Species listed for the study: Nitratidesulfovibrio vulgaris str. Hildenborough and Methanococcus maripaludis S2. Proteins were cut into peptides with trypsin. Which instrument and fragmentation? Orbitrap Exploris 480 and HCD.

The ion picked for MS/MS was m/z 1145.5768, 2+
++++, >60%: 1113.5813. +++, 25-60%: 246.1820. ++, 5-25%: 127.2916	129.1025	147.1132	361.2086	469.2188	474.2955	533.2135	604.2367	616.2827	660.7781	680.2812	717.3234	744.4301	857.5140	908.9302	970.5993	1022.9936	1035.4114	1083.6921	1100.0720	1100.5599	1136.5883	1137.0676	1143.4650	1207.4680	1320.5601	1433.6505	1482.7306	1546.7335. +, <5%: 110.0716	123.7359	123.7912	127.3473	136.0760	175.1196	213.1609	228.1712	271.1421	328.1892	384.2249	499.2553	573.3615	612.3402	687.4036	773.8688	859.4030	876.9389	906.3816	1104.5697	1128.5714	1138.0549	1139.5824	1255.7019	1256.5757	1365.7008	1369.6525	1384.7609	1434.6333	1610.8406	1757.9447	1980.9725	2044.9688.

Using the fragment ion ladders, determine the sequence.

The precursor appears at m/z 1145.5768 with charge 2+; its neutral mass is 2289.139 Da.

y series, read from the C-terminus, beginning at water plus a proton (19.018):
y1 147.1132: +128.0954 = K
y2 246.1820: +99.0688 = V
y3 361.2086: +115.0266 = D
y4 474.2955: +113.0869 = L/I
y5 573.3615: +99.0660 = V
y6 687.4036: +114.0421 = N
y7 744.4301: +57.0265 = G
y8 857.5140: +113.0839 = L/I
y9 970.5993: +113.0853 = L/I
y10 1083.6921: +113.0928 = L/I
y 1757.9447: +674.2526 = a stretch of undetermined residues
From the last y ion up to MH+: 532.20 = a stretch of undetermined residues

b ladder from the N-terminus, baseline proton = 1.007:
b 533.2135: +532.2062 = a stretch of undetermined residues
b 680.2812: +147.0677 = F
b 906.3816: +226.1004 = possibly E + P
b 1035.4114: +129.0298 = E
b 1207.4680: +172.0566 = possibly D + G
b 1320.5601: +113.0921 = L/I
b 1433.6505: +113.0904 = L/I
b 1546.7335: +113.0830 = L/I
b 2044.9688: +498.2353 = a stretch of undetermined residues
Spacing between the final b ion and MH+ minus water: 227.17 = possibly K + V

These steps get as far as [532.2062 Da]F[226.1004 Da]E[172.0566 Da]LLLGNVLDVK, leaving the gaps open. Mass does not tell L from I, so L stands for either.

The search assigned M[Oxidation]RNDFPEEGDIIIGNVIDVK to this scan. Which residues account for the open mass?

532.2062: M[Oxidation]RND, 532.206 by calculation
226.1004: PE, 226.095 by calculation
172.0566: GD, 172.048 by calculation
Its calculated mass is 2289.131 Da, and the precursor gives 2289.139.

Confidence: 99%
Peaks accounted for: 1113.5813 (parent-CH4SO++) | 246.1820 (y2+) | 533.2135 (b4+) | 744.4301 (y7+) | 680.2812 (b5+) | 1207.4680 (b10+) | 129.1025 (y1-H2O+) | 1433.6505 (b12+) | 361.2086 (y3+) | 1546.7335 (b13+) | 1137.0676 (parent-NH3++) | 908.9302 (b16++) | 474.2955 (y4+) | 857.5140 (y8+) | 1022.9936 (b18++) | 1320.5601 (b11+) | 717.3234 (b12++) | 660.7781 (b11++) | 147.1132 (y1+) | 970.5993 (y9+) | 1136.5883 (parent-H2O++) | 1083.6921 (y10+) | 604.2367 (b10++) | 1482.7306 (b13-CH4SO+) | 469.2188 (b4-CH4SO+) | 1035.4114 (b8+) | 1143.4650 (b10-CH4SO+) | 616.2827 (b5-CH4SO+) | 859.4030 (b15++) | 1610.8406 (y15+) | 1255.7019 (y12+) | 1980.9725 (b18-CH4SO+) | 2044.9688 (b18+) | 906.3816 (b7+) | 1757.9447 (y16+) | 384.2249 (internal-IGNV) | 573.3615 (y5+) | 687.4036 (y6+) | 228.1712 (y2-H2O+) | 271.1421 (internal-GNV) | 213.1609 (internal-VI) | 1384.7609 (y13+) | 328.1892 (internal-VID) | 773.8688 (b13++)